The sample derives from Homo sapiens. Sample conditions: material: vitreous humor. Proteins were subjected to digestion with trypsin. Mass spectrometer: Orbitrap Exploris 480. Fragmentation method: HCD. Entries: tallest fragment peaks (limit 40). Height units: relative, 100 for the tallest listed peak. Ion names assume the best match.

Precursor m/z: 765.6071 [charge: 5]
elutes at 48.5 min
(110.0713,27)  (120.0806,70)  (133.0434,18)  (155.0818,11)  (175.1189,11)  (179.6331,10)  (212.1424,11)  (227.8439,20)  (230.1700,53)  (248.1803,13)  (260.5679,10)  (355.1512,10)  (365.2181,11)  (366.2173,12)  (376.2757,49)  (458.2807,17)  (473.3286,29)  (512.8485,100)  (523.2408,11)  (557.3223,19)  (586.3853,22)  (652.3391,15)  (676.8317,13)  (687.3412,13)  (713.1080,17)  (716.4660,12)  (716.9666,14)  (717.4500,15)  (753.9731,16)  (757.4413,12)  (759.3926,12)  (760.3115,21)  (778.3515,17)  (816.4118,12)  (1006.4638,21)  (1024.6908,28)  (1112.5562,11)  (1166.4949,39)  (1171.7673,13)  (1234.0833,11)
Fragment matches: y1 +K[TMT6plex] at 376.2757, y2 +P at 473.3286, y5 +PPK[TMT6plex] at 1024.6908, y5^2+ at 512.8485, y6 +F at 1171.7673, y6^2+ at 586.3853, y8^2+ +FL at 716.4660, b1 +[TMT6plex]-K[Succinyl] at 458.2807, b3 +C[Carbamidomethyl]C[Carbamidomethyl] at 778.3515, b5 +VE at 1006.4638, b6 +C[Carbamidomethyl] at 1166.4949, internal GP at 155.0818, internal APPV at 365.2181, immonium F at 120.0806, immonium C(cam) at 133.0434, cleaved tag at 230.1700, y8^2+ 13C at 716.9666
Match: [TMT6plex]-K[Succinyl]C[Carbamidomethyl]C[Carbamidomethyl]VEC[Carbamidomethyl]PPC[Carbamidomethyl]PAPPVAGPSVFLFPPK[TMT6plex]PK[TMT6plex]
Match confidence: weak
Could also be: none found
Observed mass: 3822.999 Da